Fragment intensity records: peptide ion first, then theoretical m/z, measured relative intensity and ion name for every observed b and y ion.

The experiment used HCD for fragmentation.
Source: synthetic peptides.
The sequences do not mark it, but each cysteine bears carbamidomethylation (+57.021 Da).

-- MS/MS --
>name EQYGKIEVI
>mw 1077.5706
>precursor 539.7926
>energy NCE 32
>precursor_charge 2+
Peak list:
132.102(100.0%) = y1
231.170(37.0%) = y2
258.108(41.0%) = b2
421.172(4.0%) = b3
473.297(3.0%) = y4
601.392(8.0%) = y5
606.288(3.0%) = b5
658.413(40.0%) = y6
719.372(9.0%) = b6
821.477(43.0%) = y7
848.415(24.0%) = b7
947.483(7.0%) = b8

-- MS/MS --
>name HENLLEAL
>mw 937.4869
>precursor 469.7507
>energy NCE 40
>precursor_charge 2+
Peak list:
132.102(100.0%) = y1
203.139(37.0%) = y2
267.109(22.0%) = b2
304.164(15.0%) = b5^2
368.685(1.0%) = b6^2
494.236(10.0%) = b4
607.320(13.0%) = b5
736.362(5.0%) = b6
807.400(3.0%) = b7

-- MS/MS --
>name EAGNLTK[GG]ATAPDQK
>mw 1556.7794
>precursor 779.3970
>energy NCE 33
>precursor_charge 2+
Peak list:
147.113(7.0%) = y1
201.087(4.0%) = b2
258.108(2.0%) = b3
275.171(25.0%) = y2
372.151(10.0%) = b4
390.198(8.0%) = y3
485.235(8.0%) = b5
486.759(2.0%) = y8^2
487.251(100.0%) = y4
537.283(5.0%) = y9^2
558.288(31.0%) = y5
586.283(3.0%) = b6
593.825(3.0%) = y10^2
650.846(1.0%) = y11^2
659.336(27.0%) = y6
679.357(2.0%) = y12^2
730.373(41.0%) = y7
828.421(3.0%) = b7
899.458(3.0%) = b8
972.511(22.0%) = y8
1000.506(2.0%) = b9
1071.543(3.0%) = b10
1073.559(30.0%) = y9
1186.643(9.0%) = y10
1283.623(1.0%) = b12
1300.686(2.0%) = y11
1357.707(2.0%) = y12

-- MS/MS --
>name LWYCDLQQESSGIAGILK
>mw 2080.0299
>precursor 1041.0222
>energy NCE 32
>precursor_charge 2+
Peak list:
147.113(14.0%) = y1
260.197(28.0%) = y2
300.171(100.0%) = b2
373.281(4.0%) = y3
430.302(33.0%) = y4
463.234(12.0%) = b3
501.340(44.0%) = y5
614.424(4.0%) = y6
623.265(3.0%) = b4
671.445(21.0%) = y7
738.292(13.0%) = b5
758.477(18.0%) = y8
845.509(43.0%) = y9
851.376(11.0%) = b6
891.441(8.0%) = y16^2
974.552(45.0%) = y10
979.434(3.0%) = b7
1102.610(52.0%) = y11
1230.669(40.0%) = y12
1343.753(23.0%) = y13
1458.780(27.0%) = y14
1618.811(18.0%) = y15
1781.874(10.0%) = y16

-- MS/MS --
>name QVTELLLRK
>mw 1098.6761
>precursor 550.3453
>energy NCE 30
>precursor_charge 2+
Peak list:
147.113(21.0%) = y1
228.134(22.0%) = b2
303.214(9.0%) = y2
329.182(5.0%) = b3
386.258(5.0%) = y6^2
416.298(19.0%) = y3
436.782(21.0%) = y7^2
458.225(2.0%) = b4
477.293(24.0%) = b8^2
486.316(3.0%) = y8^2
529.382(34.0%) = y4
642.466(32.0%) = y5
771.509(23.0%) = y6
872.556(100.0%) = y7
971.625(12.0%) = y8

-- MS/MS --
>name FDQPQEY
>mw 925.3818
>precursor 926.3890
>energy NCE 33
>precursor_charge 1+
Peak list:
182.081(20.0%) = y1
263.103(17.0%) = b2
311.124(3.0%) = y2
391.161(32.0%) = b3
439.182(13.0%) = y3
488.214(8.0%) = b4
536.235(100.0%) = y4
616.273(4.0%) = b5
664.294(2.0%) = y5
745.315(5.0%) = b6

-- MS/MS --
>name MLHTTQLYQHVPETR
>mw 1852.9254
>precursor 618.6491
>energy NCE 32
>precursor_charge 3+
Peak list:
175.119(7.0%) = y1
245.132(3.0%) = b2
251.635(1.0%) = y4^2
276.167(27.0%) = y2
369.698(8.0%) = y6^2
382.191(17.0%) = b3
405.209(3.0%) = y3
413.218(1.0%) = b7^2
483.238(4.0%) = b4
502.262(100.0%) = y4
515.259(5.0%) = y8^2
571.801(2.0%) = y9^2
584.286(1.0%) = b5
601.330(27.0%) = y5
627.308(13.0%) = b10^2
635.831(1.0%) = y10^2
676.843(2.0%) = b11^2
686.354(8.0%) = y11^2
712.345(5.0%) = b6
736.878(18.0%) = y12^2
738.389(26.0%) = y6
805.408(12.0%) = y13^2
825.429(11.0%) = b7
866.448(12.0%) = y7
988.492(6.0%) = b8
1029.511(6.0%) = y8
1116.551(9.0%) = b9
1142.595(3.0%) = y9
1371.702(1.0%) = y11

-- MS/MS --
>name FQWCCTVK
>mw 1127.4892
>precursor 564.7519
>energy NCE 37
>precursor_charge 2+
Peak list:
147.113(40.0%) = y1
246.181(22.0%) = y2
276.134(65.0%) = b2
334.149(4.0%) = y5^2
347.229(34.0%) = y3
462.214(4.0%) = b3
507.260(76.0%) = y4
667.290(98.0%) = y5
853.370(100.0%) = y6
981.428(6.0%) = y7

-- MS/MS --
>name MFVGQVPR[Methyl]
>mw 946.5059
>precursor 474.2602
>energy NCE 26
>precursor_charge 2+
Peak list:
189.135(2.0%) = y1
257.161(2.0%) = y4^2
279.116(62.0%) = b2
286.187(11.0%) = y2
335.206(6.0%) = y6^2
378.185(8.0%) = b3
385.256(10.0%) = y3
408.740(5.0%) = y7^2
435.206(1.0%) = b4
513.314(10.0%) = y4
570.336(90.0%) = y5
669.404(100.0%) = y6
816.473(19.0%) = y7

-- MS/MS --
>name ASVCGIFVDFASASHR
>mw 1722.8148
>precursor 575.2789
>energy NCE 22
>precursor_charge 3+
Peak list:
159.076(10.0%) = b2
175.119(1.0%) = y1
258.145(3.0%) = b3
279.143(2.0%) = y5^2
314.662(1.0%) = y6^2
388.196(3.0%) = y7^2
399.210(3.0%) = y3
418.175(5.0%) = b4
445.709(2.0%) = y8^2
470.247(3.0%) = y4
495.244(3.0%) = y9^2
557.279(8.0%) = y5
568.778(14.0%) = y10^2
588.281(2.0%) = b6
625.320(5.0%) = y11^2
628.316(5.0%) = y6
653.831(48.0%) = y12^2
733.846(100.0%) = y13^2
735.349(2.0%) = b7
775.385(3.0%) = y7
783.380(34.0%) = y14^2
826.896(6.0%) = y15^2
890.411(5.0%) = y8
949.445(3.0%) = b9
989.480(2.0%) = y9
1136.548(3.0%) = y10

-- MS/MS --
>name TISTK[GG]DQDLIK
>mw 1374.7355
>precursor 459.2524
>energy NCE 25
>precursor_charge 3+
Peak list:
147.113(15.0%) = y1
187.144(100.0%) = y3^2
215.139(19.0%) = b2
260.197(5.0%) = y2
302.171(1.0%) = b3
373.281(4.0%) = y3
487.269(18.0%) = y7^2
488.308(4.0%) = y4
537.793(12.0%) = y8^2
581.309(67.0%) = y9^2
616.366(7.0%) = y5
637.851(5.0%) = y10^2
731.393(19.0%) = y6
973.531(9.0%) = y7